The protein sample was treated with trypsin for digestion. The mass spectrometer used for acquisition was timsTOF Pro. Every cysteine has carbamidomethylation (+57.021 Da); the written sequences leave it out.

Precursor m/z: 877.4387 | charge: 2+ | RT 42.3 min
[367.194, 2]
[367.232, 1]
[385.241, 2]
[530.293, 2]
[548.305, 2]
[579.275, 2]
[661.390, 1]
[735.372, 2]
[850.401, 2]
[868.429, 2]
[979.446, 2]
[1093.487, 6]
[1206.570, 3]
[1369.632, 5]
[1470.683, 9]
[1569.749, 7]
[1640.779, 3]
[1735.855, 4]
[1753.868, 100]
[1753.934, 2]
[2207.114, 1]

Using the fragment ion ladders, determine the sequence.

The precursor's neutral mass is 1752.863 Da, given m/z 877.4387 and charge 2+.

Take water plus a proton (19.018) as the start and read the y series from the C-terminus:
y 367.194: +348.176 = a stretch of undetermined residues
y 579.275: +212.081 = maybe D + P; order not shown
y 735.372: +156.097 = R
y 850.401: +115.029 = D
y 979.446: +129.045 = E
y 1093.487: +114.041 = N
y 1206.570: +113.083 = L/I
y 1369.632: +163.062 = Y
y 1470.683: +101.051 = T
y 1569.749: +99.066 = V
y 1640.779: +71.030 = A
From the final y ion to the full peptide (MH+): 113.09 = L/I

b-ion ladder, read starting at the N-terminus, from a single proton (1.007):
b 385.241: +384.234 = a stretch of undetermined residues
b 548.305: +163.064 = Y
b 661.390: +113.085 = L/I

Together the steps give LAVTYLNEDR<212.081><348.176>, with each open stretch written as its mass. L is written for L/I.

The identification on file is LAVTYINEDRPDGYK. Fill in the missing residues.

The gap of 212.081 is PD, calculated 212.080.
The gap of 348.176 is GYK, calculated 348.180.
Its calculated mass is 1752.868 Da, and the precursor gives 1752.863.

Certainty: very strong, 99%
Matched peaks: 367.194 y3; 367.232 b4-H2O; 385.241 b4; 530.293 b5-H2O; 548.305 b5; 579.275 y5; 661.390 b6; 735.372 y6; 850.401 y7; 868.429 parent-H2O²⁺; 979.446 y8; 1093.487 y9; 1206.570 y10; 1369.632 y11; 1470.683 y12; 1569.749 y13; 1640.779 y14; 1753.868 parent